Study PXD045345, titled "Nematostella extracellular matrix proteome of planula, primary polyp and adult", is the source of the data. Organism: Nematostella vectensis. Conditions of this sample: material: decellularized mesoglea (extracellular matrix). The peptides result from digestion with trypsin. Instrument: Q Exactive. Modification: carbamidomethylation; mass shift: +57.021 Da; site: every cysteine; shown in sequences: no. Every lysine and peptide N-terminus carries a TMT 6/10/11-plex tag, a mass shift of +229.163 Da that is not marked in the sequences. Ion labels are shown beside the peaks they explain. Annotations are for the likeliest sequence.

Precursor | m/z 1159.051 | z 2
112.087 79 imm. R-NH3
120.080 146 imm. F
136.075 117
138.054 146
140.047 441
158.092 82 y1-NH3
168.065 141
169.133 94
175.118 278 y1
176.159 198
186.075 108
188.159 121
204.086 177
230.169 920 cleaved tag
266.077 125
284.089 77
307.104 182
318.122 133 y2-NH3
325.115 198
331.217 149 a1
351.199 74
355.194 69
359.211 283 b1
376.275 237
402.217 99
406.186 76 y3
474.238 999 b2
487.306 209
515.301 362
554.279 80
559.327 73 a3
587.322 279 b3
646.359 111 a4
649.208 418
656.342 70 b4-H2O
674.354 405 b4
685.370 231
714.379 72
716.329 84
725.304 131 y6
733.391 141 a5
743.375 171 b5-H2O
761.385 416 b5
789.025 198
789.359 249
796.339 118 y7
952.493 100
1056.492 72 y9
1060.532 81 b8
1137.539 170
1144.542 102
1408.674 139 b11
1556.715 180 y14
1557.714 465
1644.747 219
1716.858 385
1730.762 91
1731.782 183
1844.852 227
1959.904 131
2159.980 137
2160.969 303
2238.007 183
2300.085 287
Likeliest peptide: EDLSSPTTSNFLASMTACR - 99%
Bonds covered: 12 of 18
Protein: Uncharacterized protein (NEMVEDRAFT_v1g127054, A7SQ28)
Precursor neutral mass: 2316.087 Da